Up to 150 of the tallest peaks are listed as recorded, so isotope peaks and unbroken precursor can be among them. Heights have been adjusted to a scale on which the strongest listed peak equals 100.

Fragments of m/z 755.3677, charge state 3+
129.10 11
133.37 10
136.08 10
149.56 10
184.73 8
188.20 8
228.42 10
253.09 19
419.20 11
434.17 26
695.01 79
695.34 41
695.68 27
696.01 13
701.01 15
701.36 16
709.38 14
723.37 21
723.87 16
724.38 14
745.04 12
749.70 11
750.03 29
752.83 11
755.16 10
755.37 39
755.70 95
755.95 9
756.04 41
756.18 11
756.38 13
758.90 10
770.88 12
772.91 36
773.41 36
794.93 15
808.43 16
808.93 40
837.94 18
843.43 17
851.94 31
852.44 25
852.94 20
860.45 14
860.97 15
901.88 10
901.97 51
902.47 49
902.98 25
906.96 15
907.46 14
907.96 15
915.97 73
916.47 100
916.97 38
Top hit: (+42.01)-MYRTSRINNAPVVASQHDY
Confidence: 0.90
Intensity explained: 56%; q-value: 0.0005; Neutral mass: 2263.081 Da; Order not fixed by the main ion series: M1-R6, I7-V12, H17-Y19
Peak labels: 136.08 = immonium Y; 419.20 = b6++; 434.17 = y3; 723.37 = b12++; 723.87 = b12++ isotope; 724.38 = b12++ 2nd isotope; 749.70 = precursor-NH3+++; 750.03 = precursor-NH3+++ isotope; 755.37 = precursor+++; 755.70 = precursor+++ isotope; 756.04 = precursor+++ 2nd isotope; 756.38 = precursor+++ 3rd isotope; 772.91 = b13++; 773.41 = b13++ isotope; 808.43 = b14++; 843.43 = b15-NH3++; 851.94 = b15++; 852.44 = b15++ isotope; 852.94 = b15++ 2nd isotope; 906.96 = b16-H2O++; 907.46 = b16-H2O++ isotope; 907.96 = b16-H2O++ 2nd isotope; 915.97 = b16++; 916.47 = b16++ isotope; 916.97 = b16++ 2nd isotope

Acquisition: Enzyme used for proteolysis: Asp-N. Instrument: Orbitrap Exploris 480; fragmentation: HCD.